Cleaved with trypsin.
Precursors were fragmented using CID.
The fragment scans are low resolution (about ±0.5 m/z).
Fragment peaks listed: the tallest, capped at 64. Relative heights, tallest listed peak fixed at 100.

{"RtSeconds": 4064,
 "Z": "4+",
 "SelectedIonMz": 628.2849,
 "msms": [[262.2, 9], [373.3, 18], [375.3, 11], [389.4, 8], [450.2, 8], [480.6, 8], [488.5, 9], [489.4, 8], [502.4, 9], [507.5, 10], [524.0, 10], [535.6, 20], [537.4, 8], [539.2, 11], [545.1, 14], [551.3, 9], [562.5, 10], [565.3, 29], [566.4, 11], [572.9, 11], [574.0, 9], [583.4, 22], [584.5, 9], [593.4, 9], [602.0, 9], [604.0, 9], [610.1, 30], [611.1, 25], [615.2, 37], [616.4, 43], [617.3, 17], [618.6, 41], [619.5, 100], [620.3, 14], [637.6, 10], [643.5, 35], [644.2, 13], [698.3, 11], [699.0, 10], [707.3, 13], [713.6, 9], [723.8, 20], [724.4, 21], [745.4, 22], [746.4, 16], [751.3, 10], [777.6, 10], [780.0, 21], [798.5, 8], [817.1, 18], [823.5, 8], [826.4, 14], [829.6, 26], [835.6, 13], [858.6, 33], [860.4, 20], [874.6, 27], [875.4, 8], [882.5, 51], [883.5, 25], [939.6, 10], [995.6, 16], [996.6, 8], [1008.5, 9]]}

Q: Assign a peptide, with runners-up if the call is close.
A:
  EKIPDPDAEKPEDWDENEPEK (prob. 99%)

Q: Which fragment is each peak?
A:
- y5, 616.4
- y16^3+, 643.5
- y14^2+, 858.6
- b5-H2O, 565.3
- b5, 583.4
- y6, 745.4
- y7, 860.4
- y3, 373.3
- y5 iso1, 617.3
- b9, 995.6
- b10^2+, 562.5
- b5 iso1, 584.5
- y4, 502.4
- b9 iso1, 996.6

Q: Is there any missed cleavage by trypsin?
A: The sequence shows 1: after K2.

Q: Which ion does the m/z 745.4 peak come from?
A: m/z 745.4: y6, the last 6 residues (ENEPEK), charge 1+.

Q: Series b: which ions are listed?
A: b5, b9 and b10.